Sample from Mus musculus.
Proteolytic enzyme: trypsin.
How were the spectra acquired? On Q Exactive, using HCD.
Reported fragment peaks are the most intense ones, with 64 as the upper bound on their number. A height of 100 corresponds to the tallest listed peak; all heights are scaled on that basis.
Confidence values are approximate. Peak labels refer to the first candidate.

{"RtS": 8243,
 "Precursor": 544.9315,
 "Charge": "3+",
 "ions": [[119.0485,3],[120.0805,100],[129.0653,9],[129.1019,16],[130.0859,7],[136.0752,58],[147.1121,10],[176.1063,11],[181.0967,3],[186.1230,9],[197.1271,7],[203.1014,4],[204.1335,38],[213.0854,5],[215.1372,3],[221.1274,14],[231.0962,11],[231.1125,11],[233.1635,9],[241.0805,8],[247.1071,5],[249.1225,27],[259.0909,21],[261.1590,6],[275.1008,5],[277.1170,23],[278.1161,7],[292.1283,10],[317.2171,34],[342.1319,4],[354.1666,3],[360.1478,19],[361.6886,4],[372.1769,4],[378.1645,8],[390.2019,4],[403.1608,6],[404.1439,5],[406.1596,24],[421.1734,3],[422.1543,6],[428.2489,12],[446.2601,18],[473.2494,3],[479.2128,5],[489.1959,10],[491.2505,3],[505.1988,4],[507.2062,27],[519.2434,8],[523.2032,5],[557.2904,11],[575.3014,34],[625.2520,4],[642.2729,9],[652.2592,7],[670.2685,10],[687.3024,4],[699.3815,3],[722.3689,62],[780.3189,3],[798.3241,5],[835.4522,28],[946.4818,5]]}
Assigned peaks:
147.1121  y1 +K
204.1335  y2 +G
317.2171  y3 +L
446.2601  y4 +E
575.3014  y5 +E
722.3689  y6 +F
361.6886  y6^2+
835.4522  y7 +L
249.1225  b2 +FT
378.1645  b3 +E
507.2062  b4 +E
670.2685  b5 +Y
798.3241  b6 +Q
129.1019  y1-H2O
130.0859  y1-NH3
186.1230  y2-H2O
428.2489  y4-H2O
557.2904  y5-H2O
946.4818  y8-NH3
473.2494  y8-H2O^2+
231.1125  b2-H2O
489.1959  b4-H2O
652.2592  b5-H2O
780.3189  b6-H2O
221.1274  a2
479.2128  a4
642.2729  a5
203.1014  internal TE-CO
213.0854  internal TE-H2O
231.0962  internal TE
233.1635  internal LF-CO
241.0805  internal EE-H2O
259.0909  internal EE
261.1590  internal LF
277.1170  internal FE
292.1283  internal YQ
354.1666  internal EEL-H2O
372.1769  internal EEL
390.2019  internal LFE
403.1608  internal EYQ-H2O
404.1439  internal EEY-H2O
406.1596  internal FEE
421.1734  internal EYQ
422.1543  internal EEY
519.2434  internal LFEE
523.2032  internal TEEY
120.0805  immonium F
136.0752  immonium Y
Peptide: FTEEYQLFEELGK (99%)
PTMs: none
Formula: C76H109N15O25
Calculated mass: 1631.7719 Da
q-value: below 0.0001
Residues whose order the peaks leave open: F1-T2